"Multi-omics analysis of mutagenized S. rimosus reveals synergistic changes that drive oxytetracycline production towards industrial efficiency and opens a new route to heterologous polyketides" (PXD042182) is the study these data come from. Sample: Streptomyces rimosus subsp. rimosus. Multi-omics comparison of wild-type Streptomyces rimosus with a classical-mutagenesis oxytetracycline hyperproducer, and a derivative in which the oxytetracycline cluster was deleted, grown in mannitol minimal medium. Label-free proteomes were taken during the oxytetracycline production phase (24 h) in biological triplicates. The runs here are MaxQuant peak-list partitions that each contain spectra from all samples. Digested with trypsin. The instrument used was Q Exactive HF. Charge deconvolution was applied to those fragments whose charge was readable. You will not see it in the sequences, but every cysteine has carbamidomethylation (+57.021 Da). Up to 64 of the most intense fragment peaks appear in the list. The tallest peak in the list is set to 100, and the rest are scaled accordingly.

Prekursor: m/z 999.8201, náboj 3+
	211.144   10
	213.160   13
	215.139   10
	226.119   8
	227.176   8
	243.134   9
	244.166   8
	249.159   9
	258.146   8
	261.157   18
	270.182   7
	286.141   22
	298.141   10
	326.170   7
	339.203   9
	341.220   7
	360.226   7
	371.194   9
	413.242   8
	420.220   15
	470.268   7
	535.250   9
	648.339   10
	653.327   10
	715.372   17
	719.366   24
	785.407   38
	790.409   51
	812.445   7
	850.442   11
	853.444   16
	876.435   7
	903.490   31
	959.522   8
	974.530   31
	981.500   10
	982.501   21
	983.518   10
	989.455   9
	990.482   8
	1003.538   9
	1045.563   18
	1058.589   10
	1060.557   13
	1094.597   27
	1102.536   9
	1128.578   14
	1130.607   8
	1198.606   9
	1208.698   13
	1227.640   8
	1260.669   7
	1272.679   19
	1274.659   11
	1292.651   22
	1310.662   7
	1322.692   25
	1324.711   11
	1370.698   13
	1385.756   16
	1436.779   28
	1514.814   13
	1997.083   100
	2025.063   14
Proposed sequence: IKENIDVFGFELDDADMAAIAALDSGTR (very likely)
Mods: none
Mass error: -1.7 ppm
Matched intensity: 25%
Bond coverage: 11 of 27
Species: Streptomyces rimosus
Residues whose order the peaks leave open: I1-V7, G9-E11, L12-M17, S25-R28
Fragment annotation: 790.409 (y8), 974.530 (y10), 903.490 (y9), 719.366 (y7), 1292.651 (b11), 1045.563 (y11), 420.220 (y4), 1274.659 (b11-H2O), 648.339 (y6), 371.194 (int AALD), 535.250 (y5), 959.522 (b8), 812.445 (b7)